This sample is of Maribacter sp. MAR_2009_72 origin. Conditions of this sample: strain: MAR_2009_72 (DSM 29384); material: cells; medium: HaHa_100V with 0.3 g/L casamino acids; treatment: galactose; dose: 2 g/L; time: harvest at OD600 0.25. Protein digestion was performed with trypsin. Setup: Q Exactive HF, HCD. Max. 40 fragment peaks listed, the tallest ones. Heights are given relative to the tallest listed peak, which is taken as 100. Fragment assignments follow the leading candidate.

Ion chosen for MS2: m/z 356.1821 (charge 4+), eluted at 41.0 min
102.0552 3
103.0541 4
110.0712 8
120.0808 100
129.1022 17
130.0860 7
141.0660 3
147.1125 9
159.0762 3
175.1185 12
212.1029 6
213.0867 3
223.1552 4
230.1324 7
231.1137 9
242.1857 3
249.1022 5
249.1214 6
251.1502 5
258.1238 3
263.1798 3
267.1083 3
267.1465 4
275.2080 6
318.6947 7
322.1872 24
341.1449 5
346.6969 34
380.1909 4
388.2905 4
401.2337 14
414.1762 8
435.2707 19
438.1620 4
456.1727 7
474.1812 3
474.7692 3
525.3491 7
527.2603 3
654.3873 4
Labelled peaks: 120.0808 -> imm. F; 129.1022 -> y1-H2O; 401.2337 -> y6 2+; 147.1125 -> y1; 110.0712 -> imm. H; 414.1762 -> internal FEH; 318.6947 -> y5-H2O 2+; 456.1727 -> b5-H2O; 525.3491 -> y4; 130.0860 -> y1-NH3; 212.1029 -> b3-H2O; 275.2080 -> y2; 341.1449 -> b4-H2O; 251.1502 -> internal HI; 654.3873 -> y5; 388.2905 -> y3; 223.1552 -> internal HI-CO; 380.1909 -> internal EHI; 263.1798 -> y4 2+; 141.0660 -> internal GT-H2O; 242.1857 -> internal IK; 267.1083 -> internal EH; 474.7692 -> y7 2+; 474.1812 -> b5; 102.0552 -> imm. E; 159.0762 -> internal GT; 527.2603 -> internal FEHI
Peptide call: AGTEDFFEHIKK, probability 0.99
Formula: C65H96N16O20 | Precursor error: +0.4 ppm | Share of listed intensity explained: 65% | Backbone bonds with an ion: 7 of 11 | Observed mass: 1420.699 Da